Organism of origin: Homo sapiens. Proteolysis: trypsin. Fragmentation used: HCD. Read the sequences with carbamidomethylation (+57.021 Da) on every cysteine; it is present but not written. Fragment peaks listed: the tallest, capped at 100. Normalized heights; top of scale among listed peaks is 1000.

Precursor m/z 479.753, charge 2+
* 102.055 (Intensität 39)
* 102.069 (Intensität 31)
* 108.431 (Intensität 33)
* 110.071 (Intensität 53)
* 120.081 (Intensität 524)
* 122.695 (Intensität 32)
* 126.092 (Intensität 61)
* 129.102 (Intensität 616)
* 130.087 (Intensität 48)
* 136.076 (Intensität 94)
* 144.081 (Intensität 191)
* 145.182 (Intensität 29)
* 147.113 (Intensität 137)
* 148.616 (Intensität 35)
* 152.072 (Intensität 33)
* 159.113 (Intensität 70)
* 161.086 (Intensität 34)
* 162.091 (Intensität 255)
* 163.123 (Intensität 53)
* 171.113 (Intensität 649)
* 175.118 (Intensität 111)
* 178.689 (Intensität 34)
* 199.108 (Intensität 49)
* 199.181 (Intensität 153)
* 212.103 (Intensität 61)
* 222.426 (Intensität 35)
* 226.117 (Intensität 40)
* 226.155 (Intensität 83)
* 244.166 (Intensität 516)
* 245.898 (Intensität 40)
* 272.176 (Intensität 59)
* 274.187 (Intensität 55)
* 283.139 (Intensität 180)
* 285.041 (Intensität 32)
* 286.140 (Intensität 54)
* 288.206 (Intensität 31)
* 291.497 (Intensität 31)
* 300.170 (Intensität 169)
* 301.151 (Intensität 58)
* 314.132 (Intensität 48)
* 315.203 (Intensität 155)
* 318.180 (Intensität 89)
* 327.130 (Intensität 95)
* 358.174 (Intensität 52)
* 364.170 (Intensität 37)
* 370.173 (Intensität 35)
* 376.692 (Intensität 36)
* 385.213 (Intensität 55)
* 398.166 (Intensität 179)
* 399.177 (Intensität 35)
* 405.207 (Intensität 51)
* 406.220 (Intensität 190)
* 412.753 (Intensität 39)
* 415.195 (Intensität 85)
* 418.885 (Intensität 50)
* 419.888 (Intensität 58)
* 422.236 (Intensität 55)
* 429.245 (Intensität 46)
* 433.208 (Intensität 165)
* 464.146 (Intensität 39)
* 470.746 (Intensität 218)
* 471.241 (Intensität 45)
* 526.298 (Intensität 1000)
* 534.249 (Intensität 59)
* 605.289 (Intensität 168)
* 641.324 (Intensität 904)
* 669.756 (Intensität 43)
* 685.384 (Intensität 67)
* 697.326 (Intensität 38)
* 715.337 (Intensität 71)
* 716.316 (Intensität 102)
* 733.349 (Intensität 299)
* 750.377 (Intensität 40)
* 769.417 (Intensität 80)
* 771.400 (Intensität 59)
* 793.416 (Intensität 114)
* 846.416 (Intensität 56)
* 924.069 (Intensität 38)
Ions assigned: 120.081 immonium F, 129.102 y1-H2O, 130.087 y1-NH3, 147.113 y1, 162.091 a1, 212.103 int. PN, 226.155 y2-H2O, 244.166 y2, 283.139 int. PNA, 300.170 b2-H2O, 301.151 b2-NH3, 315.203 y3, 318.180 b2, 327.130 int. DPN, 358.174 b6++, 385.213 y7++, 398.166 int. DPNA, 415.195 b3-H2O, 429.245 y4, 433.208 b3, 470.746 precursor-H2O++, 471.241 precursor-NH3++, 526.298 y5, 641.324 y6, 697.326 b6-H2O, 715.337 b6, 769.417 y7
Peptide: [Acetyl]-FKDPNAPK
Confidence in the match: 99%
Also possible: none in contention
Mods: acetylation on the N-terminus; Calculated mass: 957.4920 Da; Share of listed intensity explained: 60%; Cleavages seen: 7 of 7; Measured neutral mass: 957.491 Da